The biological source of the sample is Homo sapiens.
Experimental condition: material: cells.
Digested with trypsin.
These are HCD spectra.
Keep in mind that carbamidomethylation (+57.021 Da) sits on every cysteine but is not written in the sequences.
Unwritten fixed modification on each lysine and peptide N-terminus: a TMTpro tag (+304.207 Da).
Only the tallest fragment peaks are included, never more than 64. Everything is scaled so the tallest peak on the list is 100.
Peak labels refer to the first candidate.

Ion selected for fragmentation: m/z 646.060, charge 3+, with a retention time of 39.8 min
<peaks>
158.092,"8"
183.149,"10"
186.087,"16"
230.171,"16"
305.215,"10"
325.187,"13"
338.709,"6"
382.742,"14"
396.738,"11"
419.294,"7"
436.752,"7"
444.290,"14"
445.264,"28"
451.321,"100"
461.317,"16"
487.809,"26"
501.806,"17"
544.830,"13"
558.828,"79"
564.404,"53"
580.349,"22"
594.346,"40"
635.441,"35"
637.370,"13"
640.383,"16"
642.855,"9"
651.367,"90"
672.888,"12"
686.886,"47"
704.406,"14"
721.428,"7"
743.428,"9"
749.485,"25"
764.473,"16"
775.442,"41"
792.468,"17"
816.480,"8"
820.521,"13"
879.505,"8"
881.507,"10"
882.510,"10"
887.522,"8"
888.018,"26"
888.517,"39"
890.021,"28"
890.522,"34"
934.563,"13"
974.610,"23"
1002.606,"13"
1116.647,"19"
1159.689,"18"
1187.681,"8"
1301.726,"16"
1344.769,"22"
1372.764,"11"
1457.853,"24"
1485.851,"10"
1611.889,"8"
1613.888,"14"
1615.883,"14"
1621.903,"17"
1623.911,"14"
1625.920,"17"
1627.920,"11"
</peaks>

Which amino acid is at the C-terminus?
K (lysine).

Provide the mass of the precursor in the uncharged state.
It comes to 1935.158 Da, via (m/z − 1.00728) × 3.

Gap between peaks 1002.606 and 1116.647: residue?
The gap amounts to 114.041; the matching residue is asparagine (N) at residue mass 114.043.

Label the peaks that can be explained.
451.32 → y1 +K
564.40 → y2 +I
635.44 → y3 +A
749.49 → y4 +N
820.52 → y5 +A
934.56 → y6 +N
461.32 → b1 +R
721.43 → b3 +PY
792.47 → b4 +A
396.74 → b4++
445.26 → b5++ +P
1002.61 → b6 +I
501.81 → b6++
1116.65 → b7 +N
558.83 → b7++
1187.68 → b8 +A
594.35 → b8++
1301.73 → b9 +N
651.37 → b9++
1372.76 → b10 +A
686.89 → b10++
1485.85 → b11 +I
743.43 → b11++
704.41 → b3-NH3
775.44 → b4-NH3
436.75 → b5-NH3++
642.86 → b9-NH3++
764.47 → a4
974.61 → a6
1159.69 → a8
1344.77 → a10
1457.85 → a11
640.38 → parent-NH3+++
158.09 → internal NA-CO
186.09 → internal NA
325.19 → internal PIN
305.22 → intact tag

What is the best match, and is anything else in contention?
RPYAPINANAIK [high, 99%]